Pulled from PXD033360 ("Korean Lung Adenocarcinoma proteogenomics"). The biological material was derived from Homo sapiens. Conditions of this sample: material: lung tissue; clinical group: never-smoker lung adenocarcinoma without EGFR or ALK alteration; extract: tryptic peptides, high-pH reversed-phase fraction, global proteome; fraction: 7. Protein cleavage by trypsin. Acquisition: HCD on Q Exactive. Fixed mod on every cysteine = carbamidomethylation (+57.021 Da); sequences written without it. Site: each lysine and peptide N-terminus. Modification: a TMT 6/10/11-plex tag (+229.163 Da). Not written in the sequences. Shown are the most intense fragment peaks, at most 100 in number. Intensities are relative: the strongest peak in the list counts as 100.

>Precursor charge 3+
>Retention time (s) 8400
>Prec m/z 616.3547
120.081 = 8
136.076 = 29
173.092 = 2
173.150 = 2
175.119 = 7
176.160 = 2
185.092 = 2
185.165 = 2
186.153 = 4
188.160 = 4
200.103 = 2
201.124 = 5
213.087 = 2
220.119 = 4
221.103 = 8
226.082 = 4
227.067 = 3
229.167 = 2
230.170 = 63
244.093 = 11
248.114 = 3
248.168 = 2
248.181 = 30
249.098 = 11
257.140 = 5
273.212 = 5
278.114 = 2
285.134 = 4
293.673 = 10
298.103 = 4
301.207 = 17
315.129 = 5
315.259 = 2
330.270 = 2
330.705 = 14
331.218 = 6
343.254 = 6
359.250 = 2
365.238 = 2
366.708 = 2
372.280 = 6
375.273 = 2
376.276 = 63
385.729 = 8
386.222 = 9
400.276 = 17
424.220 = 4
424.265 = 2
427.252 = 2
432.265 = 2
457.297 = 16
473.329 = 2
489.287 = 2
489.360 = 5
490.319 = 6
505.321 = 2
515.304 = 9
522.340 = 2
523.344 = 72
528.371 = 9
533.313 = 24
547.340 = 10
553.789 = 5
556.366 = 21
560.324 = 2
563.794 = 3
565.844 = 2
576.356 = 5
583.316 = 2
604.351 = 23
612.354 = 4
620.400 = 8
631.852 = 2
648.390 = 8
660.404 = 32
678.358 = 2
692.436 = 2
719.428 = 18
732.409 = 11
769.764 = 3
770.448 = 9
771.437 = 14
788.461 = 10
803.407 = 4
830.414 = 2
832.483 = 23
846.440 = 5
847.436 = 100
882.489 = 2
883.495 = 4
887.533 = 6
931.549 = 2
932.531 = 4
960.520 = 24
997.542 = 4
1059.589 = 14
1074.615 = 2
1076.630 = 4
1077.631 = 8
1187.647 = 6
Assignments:
376.28	y1
523.34	y2
660.40	y3
330.71	y3++
788.46	y4
887.53	y5
331.22	b1
432.27	b2
533.31	b3
604.35	b4
732.41	b5
847.44	b6
960.52	b7
1059.59	b8
1187.65	b9
359.25	y1-NH3
770.45	y4-H2O
771.44	y4-NH3
386.22	y4-NH3++
515.30	b3-H2O
830.41	b6-NH3
505.32	a3
576.36	a4
932.53	a7
173.09	int. TA
200.10	int. AQ
244.09	int. QD
257.14	int. HF-CO
285.13	int. HF
315.13	int. AQD
120.08	F immonium
230.17	cleaved tag
Hits:
* TTTAQDLVQHFK (confidence 0.99)
Calculated monoisotopic mass: 1846.0354 Da
Precursor error: +3.7 ppm
Share of listed intensity explained: 58%
Bond coverage: 11 of 11
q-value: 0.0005
Protein: Serine/threonine-protein kinase SMG1 (SMG1, Q96Q15)
Position in protein: 1456-1467
Measured neutral mass: 1846.042 Da
Stretches of unproven order: none